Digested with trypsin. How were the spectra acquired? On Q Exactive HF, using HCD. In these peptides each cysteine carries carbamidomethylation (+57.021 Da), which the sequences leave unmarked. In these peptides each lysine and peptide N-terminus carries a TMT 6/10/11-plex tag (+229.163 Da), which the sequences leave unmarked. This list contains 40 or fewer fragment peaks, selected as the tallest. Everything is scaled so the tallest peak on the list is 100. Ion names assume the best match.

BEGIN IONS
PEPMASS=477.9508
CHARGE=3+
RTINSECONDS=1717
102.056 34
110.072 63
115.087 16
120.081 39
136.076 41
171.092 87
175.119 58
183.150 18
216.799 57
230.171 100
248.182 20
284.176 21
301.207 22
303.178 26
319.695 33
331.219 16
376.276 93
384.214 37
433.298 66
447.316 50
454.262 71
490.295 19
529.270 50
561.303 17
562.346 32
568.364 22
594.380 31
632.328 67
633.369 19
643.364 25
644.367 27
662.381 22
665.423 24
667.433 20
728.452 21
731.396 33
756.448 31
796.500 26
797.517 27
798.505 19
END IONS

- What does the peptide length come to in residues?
  Residue count: 9.

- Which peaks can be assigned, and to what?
  y1 +K = 376.276; y2 +A = 447.316; y3 +F = 594.380; y4 +A = 665.423; b2 +SH = 454.262; b3++ +L = 284.176; b4++ +A = 319.695; b5++ +E = 384.214; imm. E = 102.056; imm. H = 110.072; imm. F = 120.081; intact tag = 230.171

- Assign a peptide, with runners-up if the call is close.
  SHLAEAFAK
Confidence in the match: near certain

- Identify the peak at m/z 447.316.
  The peak at m/z 447.316 belongs to y2, i.e. the last 2 residues (AK), charge 1+.